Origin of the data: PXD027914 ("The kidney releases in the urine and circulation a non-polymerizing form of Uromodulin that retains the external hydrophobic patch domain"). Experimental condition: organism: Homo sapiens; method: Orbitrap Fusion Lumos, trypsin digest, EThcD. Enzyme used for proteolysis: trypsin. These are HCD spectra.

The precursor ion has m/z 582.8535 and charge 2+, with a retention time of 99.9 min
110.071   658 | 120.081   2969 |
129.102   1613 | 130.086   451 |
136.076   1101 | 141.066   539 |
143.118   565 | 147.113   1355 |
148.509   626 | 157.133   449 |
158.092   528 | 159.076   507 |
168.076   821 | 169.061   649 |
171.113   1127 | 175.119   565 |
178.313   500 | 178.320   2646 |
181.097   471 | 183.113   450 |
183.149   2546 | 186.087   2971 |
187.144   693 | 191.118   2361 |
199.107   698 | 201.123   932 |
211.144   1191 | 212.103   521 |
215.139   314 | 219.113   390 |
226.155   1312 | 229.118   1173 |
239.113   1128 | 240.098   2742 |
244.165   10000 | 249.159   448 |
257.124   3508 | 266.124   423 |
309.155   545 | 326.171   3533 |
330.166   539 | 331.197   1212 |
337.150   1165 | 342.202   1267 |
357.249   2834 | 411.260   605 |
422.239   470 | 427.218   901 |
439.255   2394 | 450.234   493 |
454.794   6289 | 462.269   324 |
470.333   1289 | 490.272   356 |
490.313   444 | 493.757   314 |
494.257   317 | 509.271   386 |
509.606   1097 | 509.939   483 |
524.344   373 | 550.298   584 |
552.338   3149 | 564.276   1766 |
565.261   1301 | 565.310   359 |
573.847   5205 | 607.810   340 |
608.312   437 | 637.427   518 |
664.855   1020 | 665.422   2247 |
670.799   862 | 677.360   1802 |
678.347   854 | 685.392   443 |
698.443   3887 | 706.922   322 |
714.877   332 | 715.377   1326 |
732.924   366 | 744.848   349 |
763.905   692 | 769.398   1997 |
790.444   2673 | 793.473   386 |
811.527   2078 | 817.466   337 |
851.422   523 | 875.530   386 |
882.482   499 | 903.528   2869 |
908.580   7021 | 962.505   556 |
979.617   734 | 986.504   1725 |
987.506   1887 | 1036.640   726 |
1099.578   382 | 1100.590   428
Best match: QGAPLDIILPK
Confidence in the match: almost certain
Alternatives: none close
Modified residues: none
Elemental formula: C54H93N13O15
Mass error: +0.9 ppm
Matched intensity: 67%
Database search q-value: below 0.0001
Measured neutral mass: 1163.692 Da
Fragment annotation: 244.17 y(2) | 908.58 y(8) | 454.79 y(8)++ | 573.85 p-H2O++ | 698.44 y(6) | 326.17 internal PLD | 257.12 b(3) | 552.34 internal PLDII | 186.09 b(2) | 903.53 b(9)-H2O | 357.25 y(3) | 240.10 b(3)-NH3 | 790.44 b(8)-H2O | 183.15 internal PL-CO | 439.26 internal PLDI | 665.42 internal PLDIIL | 811.53 y(7) | 677.36 b(7)-H2O | 564.28 b(6)-H2O | 129.10 y(1)-H2O | 147.11 y(1) | 226.16 y(2)-H2O | 565.26 b(6)-NH3 | 470.33 y(4) | 342.20 internal LDI | 211.14 internal PL | 229.12 internal LD | 337.15 b(4)-NH3 | 239.11 b(3)-H2O | 201.12 internal LD-CO | 678.35 b(7)-NH3 | 168.08 b(2)-H2O | 979.62 y(9) | 1036.64 y(10) | 169.06 b(2)-NH3 | 158.09 a(2) | 450.23 b(5)-NH3 | 130.09 y(1)-NH3 | 490.31 y(9)++